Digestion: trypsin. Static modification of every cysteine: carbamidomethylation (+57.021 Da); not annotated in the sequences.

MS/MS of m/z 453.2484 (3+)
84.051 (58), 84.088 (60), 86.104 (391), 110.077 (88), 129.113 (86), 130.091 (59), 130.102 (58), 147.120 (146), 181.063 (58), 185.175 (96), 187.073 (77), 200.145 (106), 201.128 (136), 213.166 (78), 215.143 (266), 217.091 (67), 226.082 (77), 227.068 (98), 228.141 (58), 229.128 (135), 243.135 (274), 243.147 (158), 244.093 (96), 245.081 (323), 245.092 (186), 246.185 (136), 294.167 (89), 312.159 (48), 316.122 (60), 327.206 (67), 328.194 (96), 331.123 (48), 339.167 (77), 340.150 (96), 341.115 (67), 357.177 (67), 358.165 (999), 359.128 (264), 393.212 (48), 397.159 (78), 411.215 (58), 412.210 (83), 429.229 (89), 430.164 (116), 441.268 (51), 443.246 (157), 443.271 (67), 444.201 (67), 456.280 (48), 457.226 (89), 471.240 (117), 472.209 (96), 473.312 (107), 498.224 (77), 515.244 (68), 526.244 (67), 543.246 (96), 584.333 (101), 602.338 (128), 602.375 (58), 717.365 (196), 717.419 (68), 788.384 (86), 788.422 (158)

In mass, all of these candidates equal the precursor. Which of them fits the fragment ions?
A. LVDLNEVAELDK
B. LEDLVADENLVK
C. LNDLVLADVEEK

Choose B, LEDLVADENLVK. How many b and y ions does each candidate match? 3 for A, 8 for B and 1 for C.

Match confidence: 0.99
Peak labels: 147.120: y1; 246.185: y2; 473.312: y4; 602.338: y5; 717.365: y6; 788.422: y7; 243.135: b2; 358.165: b3; 471.240: b4; 130.091: y1-NH3; 456.280: y4-NH3; 584.333: y5-H2O; 340.150: b3-H2O; 215.143: a2; 443.246: a4; 327.206: internal NLV; 328.194: internal DLV; 339.167: internal ENL-H2O; 357.177: internal ENL; 430.164: internal ADEN; 457.226: internal EDLV; 472.209: internal DENL